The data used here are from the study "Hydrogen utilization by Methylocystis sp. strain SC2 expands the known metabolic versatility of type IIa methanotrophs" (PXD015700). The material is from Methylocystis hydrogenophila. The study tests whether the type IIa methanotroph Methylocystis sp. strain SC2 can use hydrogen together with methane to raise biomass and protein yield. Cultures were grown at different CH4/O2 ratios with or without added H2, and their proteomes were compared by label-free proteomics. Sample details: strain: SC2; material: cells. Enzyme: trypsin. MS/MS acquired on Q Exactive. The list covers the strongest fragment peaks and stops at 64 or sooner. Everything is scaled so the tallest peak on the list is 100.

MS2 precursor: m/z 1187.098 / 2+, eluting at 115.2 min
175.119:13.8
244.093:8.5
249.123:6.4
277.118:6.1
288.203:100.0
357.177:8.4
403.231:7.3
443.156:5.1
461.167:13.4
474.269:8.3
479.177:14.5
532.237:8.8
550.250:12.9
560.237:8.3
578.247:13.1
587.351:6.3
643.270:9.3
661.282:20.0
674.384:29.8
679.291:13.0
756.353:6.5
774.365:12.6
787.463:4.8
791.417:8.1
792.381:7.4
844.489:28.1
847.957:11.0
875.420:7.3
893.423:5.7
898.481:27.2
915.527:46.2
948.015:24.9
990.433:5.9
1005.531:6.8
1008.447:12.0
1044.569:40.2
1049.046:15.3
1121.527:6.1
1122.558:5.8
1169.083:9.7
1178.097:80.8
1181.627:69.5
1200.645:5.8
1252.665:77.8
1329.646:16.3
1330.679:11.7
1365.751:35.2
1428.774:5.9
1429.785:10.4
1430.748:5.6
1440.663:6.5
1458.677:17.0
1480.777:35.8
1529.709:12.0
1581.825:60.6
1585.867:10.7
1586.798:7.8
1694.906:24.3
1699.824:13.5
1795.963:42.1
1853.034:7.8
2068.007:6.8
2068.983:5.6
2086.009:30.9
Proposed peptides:
  EFSDVTLTDIAHEAGISLADLR 0.99
Intensity explained: 88%; Neutral mass: 2372.181 Da
Explained peaks:
ion	m/z
y1	175.119
a2	249.123
b2	277.118
y2	288.203
y3	403.231
b4-H2O	461.167
y4	474.269
b4	479.177
a5	550.250
b5-H2O	560.237
b5	578.247
y5	587.351
b6-H2O	661.282
y6	674.384
b6	679.291
b14-H2O 2+	756.353
b7-H2O	774.365
y7	787.463
y15 2+	791.417
b7	792.381
y8	844.489
y16 2+	847.957
b8-H2O	875.420
b8	893.423
y17 2+	898.481
y9	915.527
y18 2+	948.015
b9-H2O	990.433
y19 2+	1005.531
b9	1008.447
y10	1044.569
y20 2+	1049.046
b10	1121.527
parent-H2O 2+	1178.097
y11	1181.627
y12	1252.665
y13	1365.751
b13-H2O	1440.663
b13	1458.677
y14	1480.777
b14	1529.709
y15	1581.825
y16	1694.906
b16	1699.824
y17	1795.963
b20	2086.009